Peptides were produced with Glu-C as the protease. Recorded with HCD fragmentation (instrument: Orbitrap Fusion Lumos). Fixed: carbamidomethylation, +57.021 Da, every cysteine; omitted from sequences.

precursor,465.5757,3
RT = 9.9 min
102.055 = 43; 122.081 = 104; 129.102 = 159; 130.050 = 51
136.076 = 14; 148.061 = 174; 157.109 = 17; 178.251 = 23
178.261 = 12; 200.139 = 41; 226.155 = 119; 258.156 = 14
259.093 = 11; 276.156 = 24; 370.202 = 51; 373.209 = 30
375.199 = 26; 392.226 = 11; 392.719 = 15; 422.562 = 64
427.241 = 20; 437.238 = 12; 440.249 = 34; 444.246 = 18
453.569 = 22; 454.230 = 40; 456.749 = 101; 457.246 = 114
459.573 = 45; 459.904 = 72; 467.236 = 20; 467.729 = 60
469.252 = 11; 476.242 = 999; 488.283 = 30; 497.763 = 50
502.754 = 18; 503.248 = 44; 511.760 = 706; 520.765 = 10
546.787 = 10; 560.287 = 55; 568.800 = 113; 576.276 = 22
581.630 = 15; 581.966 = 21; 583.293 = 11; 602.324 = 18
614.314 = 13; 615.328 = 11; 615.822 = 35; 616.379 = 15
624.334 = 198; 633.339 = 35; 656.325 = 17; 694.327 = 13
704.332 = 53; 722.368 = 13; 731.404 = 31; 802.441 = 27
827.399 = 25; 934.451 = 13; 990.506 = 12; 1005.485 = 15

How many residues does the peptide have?
12 amino acid residues.

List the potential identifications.
RTPNNRPDAPKE 99%

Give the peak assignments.
E immonium at 102.055, y1-H2O at 130.050, y1 at 148.061, PK internal at 226.155, b2 at 258.156, y2 at 276.156, b6^2+ at 370.202, y3 at 373.209, y4 at 444.246, prec-H2O^3+ at 459.573, prec-NH3^3+ at 459.904, b8-H2O^2+ at 467.236, b8-NH3^2+ at 467.729, b4 at 469.252, b8^2+ at 476.242, b9-H2O^2+ at 502.754, b9-NH3^2+ at 503.248, b9^2+ at 511.760, y9^2+ at 520.765, b10^2+ at 560.287, b5 at 583.293, b11-H2O^2+ at 615.328, b11-NH3^2+ at 615.822, b11^2+ at 624.334, y6 at 656.325, PNNRPD internal at 694.327, b6-NH3 at 722.368, b8-NH3 at 934.451, b9-NH3 at 1005.485

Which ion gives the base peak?
You are looking at b8^2+ at m/z 476.242, which corresponds to the first 8 residues (RTPNNRPD), charge 2+.

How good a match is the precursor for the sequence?
Expected m/z 465.5760; deviation -0.7 ppm.